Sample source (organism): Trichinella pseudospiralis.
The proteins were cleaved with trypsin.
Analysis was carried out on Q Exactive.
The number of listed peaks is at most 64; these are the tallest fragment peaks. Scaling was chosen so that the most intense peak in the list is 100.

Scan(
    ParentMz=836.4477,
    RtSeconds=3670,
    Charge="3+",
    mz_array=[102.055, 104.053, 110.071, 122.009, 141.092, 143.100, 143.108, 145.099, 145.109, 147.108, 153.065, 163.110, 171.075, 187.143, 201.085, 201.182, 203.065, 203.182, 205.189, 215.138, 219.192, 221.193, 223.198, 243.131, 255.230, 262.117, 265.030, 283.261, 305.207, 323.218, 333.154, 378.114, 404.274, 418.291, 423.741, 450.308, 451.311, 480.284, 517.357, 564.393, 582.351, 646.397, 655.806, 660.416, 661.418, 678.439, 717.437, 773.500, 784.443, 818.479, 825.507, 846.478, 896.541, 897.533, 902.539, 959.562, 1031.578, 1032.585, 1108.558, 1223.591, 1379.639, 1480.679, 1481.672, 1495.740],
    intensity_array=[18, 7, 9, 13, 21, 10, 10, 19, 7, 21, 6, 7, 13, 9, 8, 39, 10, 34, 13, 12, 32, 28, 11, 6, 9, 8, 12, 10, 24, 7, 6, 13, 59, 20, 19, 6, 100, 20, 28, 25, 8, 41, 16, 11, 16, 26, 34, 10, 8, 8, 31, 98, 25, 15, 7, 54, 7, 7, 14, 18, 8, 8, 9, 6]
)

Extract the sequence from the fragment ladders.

Converting the precursor at m/z 836.4477 (3+) to neutral mass gives 2506.321 Da.

Series: y; read from: C-terminus; start: water plus a proton (19.018):
y1 451.311: +432.293 = K(+304.21)
y2 564.393: +113.082 = L/I
y3 678.439: +114.046 = N
y4 825.507: +147.068 = F
y5 896.541: +71.034 = A
Subtracting the last y ion from MH+: 1610.79 = residues left unassigned

b ions: N-terminus first, starting mass one proton (1.007):
b1 404.274: +403.267 = V with the terminal +304.21
b2 517.357: +113.083 = L/I
b3 646.397: +129.040 = E
b4 717.437: +71.040 = A
b5 846.478: +129.041 = E
b6 959.562: +113.084 = L/I
b7 1108.558: +148.996 = C(+45.99)
b8 1223.591: +115.033 = D

b 1223.591 plus y 896.541 differs from the neutral mass plus two protons by 388.20 = residues left unassigned

These singly charged ions give only part of the sequence: [+304.2054]-VLEAELC[+45.9877]D[388.20]AFNLK[+304.2054]. L stands for leucine or isoleucine, which have the same mass.

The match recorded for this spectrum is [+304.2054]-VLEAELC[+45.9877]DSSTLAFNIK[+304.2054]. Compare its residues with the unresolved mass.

The gap of 388.20 is SSTL, calculated 388.196.
Peptide mass: 2506.327 Da (calculated).

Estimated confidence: 99%
Fragment ions: imm. E (102.055), internal TL-CO (187.143), internal EA (201.085), internal DS (203.065), internal TL (215.138), internal LE (243.131), internal FN (262.117), internal C[+45.9877]D (265.030), whole tag (305.207), internal AFN (333.154), internal LC[+45.9877]D (378.114), b1 (404.274), y1 (451.311), b2 (517.357), y2 (564.393), b3 (646.397), y3-NH3 (661.418), y3 (678.439), b4 (717.437), a5 (818.479), y4 (825.507), b5 (846.478), y5 (896.541), b6 (959.562), b7 (1108.558), b8 (1223.591), b10-H2O (1379.639), b11-H2O (1480.679), b11-H2O isotope (1481.672)